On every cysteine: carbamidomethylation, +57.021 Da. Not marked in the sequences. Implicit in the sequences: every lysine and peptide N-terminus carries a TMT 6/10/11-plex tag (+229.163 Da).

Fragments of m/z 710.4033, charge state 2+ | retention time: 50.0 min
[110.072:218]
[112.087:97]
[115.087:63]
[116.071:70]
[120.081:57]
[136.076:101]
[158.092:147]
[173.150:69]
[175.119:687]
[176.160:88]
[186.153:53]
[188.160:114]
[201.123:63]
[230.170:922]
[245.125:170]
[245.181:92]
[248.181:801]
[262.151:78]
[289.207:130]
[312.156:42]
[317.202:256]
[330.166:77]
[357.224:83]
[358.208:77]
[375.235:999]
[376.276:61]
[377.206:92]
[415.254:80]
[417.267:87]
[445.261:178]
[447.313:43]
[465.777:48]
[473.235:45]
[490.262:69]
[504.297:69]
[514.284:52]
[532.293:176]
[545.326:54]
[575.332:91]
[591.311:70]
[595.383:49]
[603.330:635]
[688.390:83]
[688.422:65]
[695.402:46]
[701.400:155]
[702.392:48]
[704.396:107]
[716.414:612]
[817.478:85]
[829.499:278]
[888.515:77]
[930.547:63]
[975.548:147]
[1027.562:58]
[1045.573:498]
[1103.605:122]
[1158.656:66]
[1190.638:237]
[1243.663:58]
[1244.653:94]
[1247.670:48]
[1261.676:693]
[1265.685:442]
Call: SQSAILTDLSR (0.99)
Modifications: only the fixed ones; Formula: C57[13C]4H107N16[15N]O21; Monoisotopic mass: 1418.7932 Da; Share of listed intensity explained: 66%; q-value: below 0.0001; Precursor neutral mass: 1418.792 Da; Order not shown by the fragments: none
Peak identities:
[110.072:218] = ?
[112.087:97] = Imm-R-NH3
[115.087:63] = ?
[116.071:70] = ?
[120.081:57] = ?
[136.076:101] = ?
[158.092:147] = y(1)-NH3
[173.150:69] = ?
[175.119:687] = y(1)
[176.160:88] = ?
[186.153:53] = ?
[188.160:114] = ?
[201.123:63] = int LS
[230.170:922] = whole tag
[245.125:170] = y(2)-NH3
[245.181:92] = ?
[248.181:801] = ?
[262.151:78] = y(2)
[289.207:130] = a(1)
[312.156:42] = int LTD-H2O
[317.202:256] = b(1)
[330.166:77] = int LTD
[357.224:83] = y(3)-H2O
[358.208:77] = y(3)-NH3
[375.235:999] = y(3)
[376.276:61] = ?
[377.206:92] = ?
[415.254:80] = ?
[417.267:87] = a(2)
[445.261:178] = b(2)
[447.313:43] = ?
[465.777:48] = ?
[473.235:45] = y(4)-NH3
[490.262:69] = y(4)
[504.297:69] = a(3)
[514.284:52] = b(3)-H2O
[532.293:176] = b(3)
[545.326:54] = ?
[575.332:91] = a(4)
[591.311:70] = y(5)
[595.383:49] = ?
[603.330:635] = b(4)
[688.390:83] = ?
[688.422:65] = a(5)
[695.402:46] = ?
[701.400:155] = prec-H2O++
[702.392:48] = ?
[704.396:107] = y(6)
[716.414:612] = b(5)
[817.478:85] = y(7)
[829.499:278] = b(6)
[888.515:77] = y(8)
[930.547:63] = b(7)
[975.548:147] = y(9)
[1027.562:58] = b(8)-H2O
[1045.573:498] = b(8)
[1103.605:122] = y(10)
[1158.656:66] = b(9)
[1190.638:237] = ?
[1243.663:58] = ?
[1244.653:94] = ?
[1247.670:48] = ?
[1261.676:693] = ?
[1265.685:442] = ?

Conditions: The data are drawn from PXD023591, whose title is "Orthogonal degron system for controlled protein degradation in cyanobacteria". Organism: Synechococcus elongatus PCC 7942 = FACHB-805. Sample conditions: strain: PCC 7942; method: TMT labelling, nanoLC-MS/MS Q Exactive HF-X, HCD DDA; mixed conditions: uninduced, 2 h induced, 4 h induced degron system (3 replicates each). Enzyme used for proteolysis: trypsin.